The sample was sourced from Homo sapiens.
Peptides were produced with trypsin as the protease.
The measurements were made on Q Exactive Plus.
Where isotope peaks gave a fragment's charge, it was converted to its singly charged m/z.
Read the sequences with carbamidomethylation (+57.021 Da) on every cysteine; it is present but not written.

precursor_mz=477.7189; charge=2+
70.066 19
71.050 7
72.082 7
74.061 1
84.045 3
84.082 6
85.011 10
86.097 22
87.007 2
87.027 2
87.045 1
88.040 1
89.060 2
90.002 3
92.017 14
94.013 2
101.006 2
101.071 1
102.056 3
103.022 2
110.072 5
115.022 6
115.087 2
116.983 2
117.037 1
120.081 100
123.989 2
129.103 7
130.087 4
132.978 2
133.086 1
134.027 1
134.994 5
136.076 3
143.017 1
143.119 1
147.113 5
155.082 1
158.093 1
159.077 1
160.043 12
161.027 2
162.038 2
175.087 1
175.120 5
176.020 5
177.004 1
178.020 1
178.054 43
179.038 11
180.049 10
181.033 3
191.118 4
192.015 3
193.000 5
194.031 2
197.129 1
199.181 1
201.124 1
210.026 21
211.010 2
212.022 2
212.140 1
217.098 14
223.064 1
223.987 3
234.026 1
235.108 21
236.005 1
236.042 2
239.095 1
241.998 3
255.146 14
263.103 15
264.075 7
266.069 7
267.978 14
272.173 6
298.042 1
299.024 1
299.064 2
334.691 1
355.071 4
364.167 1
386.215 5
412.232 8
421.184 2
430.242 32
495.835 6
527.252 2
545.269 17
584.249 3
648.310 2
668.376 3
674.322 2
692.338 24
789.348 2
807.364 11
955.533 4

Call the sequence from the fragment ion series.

The precursor sits at m/z 477.7189 with charge 2+, so the neutral mass is 953.423 Da.

y series, reading in from the C-terminus, initial value water plus a proton (19.018):
y1 175.120: +156.102 = R
y2 272.173: +97.053 = P
y4 430.242: +158.069 = tentatively A + S, or G + T, order unknown
y5 545.269: +115.027 = D
y6 692.338: +147.069 = F
y7 807.364: +115.026 = D
Last y ion to MH+: 147.07 = F

These singly charged ions give only part of the sequence: FDFD<158.069>PR.

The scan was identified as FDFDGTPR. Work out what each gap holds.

The gap of 158.069 is GT, calculated 158.069.
Peptide mass: 953.424 Da (calculated).

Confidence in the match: 0.99
Explained peaks: imm F (120.081), y4 (430.242), y6 (692.338), a2 (235.108), imm P (70.066), y5 (545.269), b2 (263.103), y2-NH3 (255.146), y7 (807.364), y4-H2O (412.232), y2 (272.173), y1 (175.120), y6-H2O (674.322), y7-H2O (789.348), y1-NH3 (158.093), imm D (88.040), imm T (74.061), internal GT (159.077)